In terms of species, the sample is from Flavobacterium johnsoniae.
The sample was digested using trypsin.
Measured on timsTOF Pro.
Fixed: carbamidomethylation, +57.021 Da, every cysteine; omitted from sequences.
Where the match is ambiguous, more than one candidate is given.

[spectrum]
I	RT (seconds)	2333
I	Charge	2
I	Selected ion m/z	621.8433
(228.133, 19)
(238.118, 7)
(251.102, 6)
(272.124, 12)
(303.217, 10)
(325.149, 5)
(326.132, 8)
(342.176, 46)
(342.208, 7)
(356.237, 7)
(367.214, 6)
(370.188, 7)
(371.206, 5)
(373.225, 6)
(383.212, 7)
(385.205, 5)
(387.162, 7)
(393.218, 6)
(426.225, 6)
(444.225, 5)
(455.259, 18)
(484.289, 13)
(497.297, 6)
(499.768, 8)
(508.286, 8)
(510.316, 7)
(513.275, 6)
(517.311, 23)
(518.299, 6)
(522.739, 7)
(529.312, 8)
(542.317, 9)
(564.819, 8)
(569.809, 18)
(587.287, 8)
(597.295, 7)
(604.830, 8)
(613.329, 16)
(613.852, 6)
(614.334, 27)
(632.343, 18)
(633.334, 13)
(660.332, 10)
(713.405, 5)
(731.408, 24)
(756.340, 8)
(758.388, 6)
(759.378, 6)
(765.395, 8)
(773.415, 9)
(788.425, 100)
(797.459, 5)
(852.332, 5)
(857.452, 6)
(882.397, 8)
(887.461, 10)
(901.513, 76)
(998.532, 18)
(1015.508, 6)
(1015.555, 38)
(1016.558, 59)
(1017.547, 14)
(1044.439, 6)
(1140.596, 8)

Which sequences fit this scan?
NINLGVDVDRK
Est. probability: 99%
Competing matches: none

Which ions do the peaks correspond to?
788.43 [y7] | 901.51 [y8] | 342.18 [b3] | 1015.56 [y9] | 614.33 [y5-H2O] | 731.41 [y6] | 517.31 [y4] | 228.13 [b2] | 455.26 [b4] | 998.53 [y9-NH3] | 632.34 [y5] | 613.33 [precursor-NH3²⁺] | 272.12 [int GVD] | 303.22 [y2] | 564.82 [y10²⁺] | 508.29 [y9²⁺] | 499.77 [y9-NH3²⁺] | 325.15 [b3-NH3] | 713.41 [y6-H2O] | 371.21 [int VDR]

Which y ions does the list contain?
y2, y4, y5, y6, y7, y8, y9 and y10.

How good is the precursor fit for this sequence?
The theoretical value, m/z 621.8437, yields a relative error of -0.6 ppm.

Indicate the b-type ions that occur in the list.
b2, b3 and b4.

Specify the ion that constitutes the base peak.
That peak, m/z 788.425, is y7: the last 7 residues (GVDVDRK), charge 1+.